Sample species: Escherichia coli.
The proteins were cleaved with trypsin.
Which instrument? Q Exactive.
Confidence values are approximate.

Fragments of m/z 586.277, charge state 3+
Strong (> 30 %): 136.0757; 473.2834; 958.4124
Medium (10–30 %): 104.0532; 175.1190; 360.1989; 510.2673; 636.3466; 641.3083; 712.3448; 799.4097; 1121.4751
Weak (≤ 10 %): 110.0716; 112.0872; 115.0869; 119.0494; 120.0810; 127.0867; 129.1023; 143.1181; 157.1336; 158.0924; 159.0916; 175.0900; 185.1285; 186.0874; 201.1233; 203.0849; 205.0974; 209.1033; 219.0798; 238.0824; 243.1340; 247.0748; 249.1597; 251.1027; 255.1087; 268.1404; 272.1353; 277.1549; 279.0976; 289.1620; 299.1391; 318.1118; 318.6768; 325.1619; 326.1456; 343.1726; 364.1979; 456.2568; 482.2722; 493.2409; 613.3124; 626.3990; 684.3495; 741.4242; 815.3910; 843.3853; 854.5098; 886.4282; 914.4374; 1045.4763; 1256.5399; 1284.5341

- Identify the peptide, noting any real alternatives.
  [Gln->pyro-Glu]-QRLEMAMDYYLANR [very high]

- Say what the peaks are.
  136.0757 = immonium Y; 473.2834 = y4; 958.4124 = b8; 360.1989 = y3; 636.3466 = y5; 712.3448 = b6; 510.2673 = b4; 175.1190 = y1; 641.3083 = b5; 104.0532 = immonium M; 799.4097 = y6; 1121.4751 = b9; 914.4374 = y7; 251.1027 = internal DY-CO; 684.3495 = a6; 272.1353 = y2-NH3; 289.1620 = y2; 247.0748 = internal MD; 268.1404 = b2; 493.2409 = b4-NH3; 343.1726 = y3-NH3; 843.3853 = b7; 815.3910 = a7; 158.0924 = y1-NH3; 249.1597 = internal YL-CO; 364.1979 = b3-NH3; 456.2568 = y4-NH3; 1284.5341 = b10; 613.3124 = a5; 277.1549 = internal YL; 112.0872 = immonium R-NH3; 186.0874 = internal AN; 1045.4763 = y8; 318.1118 = internal AMD; 482.2722 = a4; 279.0976 = internal DY; 175.0900 = internal MA-CO; 203.0849 = internal MA; 157.1336 = internal LA-CO; 243.1340 = internal LE; 1256.5399 = a10; 219.0798 = internal MD-CO; 318.6768 = y5++; 185.1285 = internal LA